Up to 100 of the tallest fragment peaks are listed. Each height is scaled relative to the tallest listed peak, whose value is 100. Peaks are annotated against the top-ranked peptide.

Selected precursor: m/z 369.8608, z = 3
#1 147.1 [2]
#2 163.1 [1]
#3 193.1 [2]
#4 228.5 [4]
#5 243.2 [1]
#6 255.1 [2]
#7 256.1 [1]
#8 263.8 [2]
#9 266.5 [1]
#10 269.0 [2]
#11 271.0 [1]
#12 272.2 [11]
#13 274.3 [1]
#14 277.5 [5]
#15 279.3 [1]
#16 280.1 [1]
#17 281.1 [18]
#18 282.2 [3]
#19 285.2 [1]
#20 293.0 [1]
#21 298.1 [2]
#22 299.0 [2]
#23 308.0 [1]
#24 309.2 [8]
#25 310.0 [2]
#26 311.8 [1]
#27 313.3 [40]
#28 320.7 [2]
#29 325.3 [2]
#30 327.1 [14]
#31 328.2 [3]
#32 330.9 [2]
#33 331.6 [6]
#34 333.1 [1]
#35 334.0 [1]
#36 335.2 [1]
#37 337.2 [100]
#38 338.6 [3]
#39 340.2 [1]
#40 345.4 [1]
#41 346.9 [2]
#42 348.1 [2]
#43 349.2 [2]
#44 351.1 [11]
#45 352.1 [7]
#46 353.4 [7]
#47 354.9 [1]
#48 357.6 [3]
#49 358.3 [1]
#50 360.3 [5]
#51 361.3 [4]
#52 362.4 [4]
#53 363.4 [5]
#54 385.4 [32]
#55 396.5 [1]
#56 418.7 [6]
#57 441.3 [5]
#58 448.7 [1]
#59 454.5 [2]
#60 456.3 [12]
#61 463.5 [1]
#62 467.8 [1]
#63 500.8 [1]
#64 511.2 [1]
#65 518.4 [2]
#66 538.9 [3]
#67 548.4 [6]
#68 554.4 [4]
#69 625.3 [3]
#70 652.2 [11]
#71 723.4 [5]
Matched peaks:
mz,ion
272.2,y2
313.3,b6-H3PO4++
337.2,precursor-H3PO4+++
362.4,b6++
385.4,y3
441.3,b4-H3PO4
456.3,y4
554.4,b5-H3PO4
625.3,b6-H3PO4
652.2,b5
723.4,b6
Likeliest peptide: RTNS(ph)LALPR [tentative, 60%]; alternatively RT(ph)NSLALPR [doubtful, 30%]
Localization is not certain.
Neutral mass: 1106.561 Da

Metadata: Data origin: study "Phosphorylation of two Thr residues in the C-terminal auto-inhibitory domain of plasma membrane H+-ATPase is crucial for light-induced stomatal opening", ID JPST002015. The material is from Arabidopsis thaliana. The study asks how blue light activates the plasma membrane H+-ATPase in Arabidopsis guard cells. Guard cell protoplasts pre-illuminated with red light were given a blue light pulse and sampled before and at timepoints after the pulse for phosphoproteome analysis. Site-directed mutants of AHA1 phosphosites were used to test function. Sample details: material: guard cell protoplasts; extract: phosphopeptides (HAMMOC enrichment). Protease: trypsin. Instrument = LTQ Orbitrap. Low-resolution MS/MS; allow 0.5 m/z on fragment masses.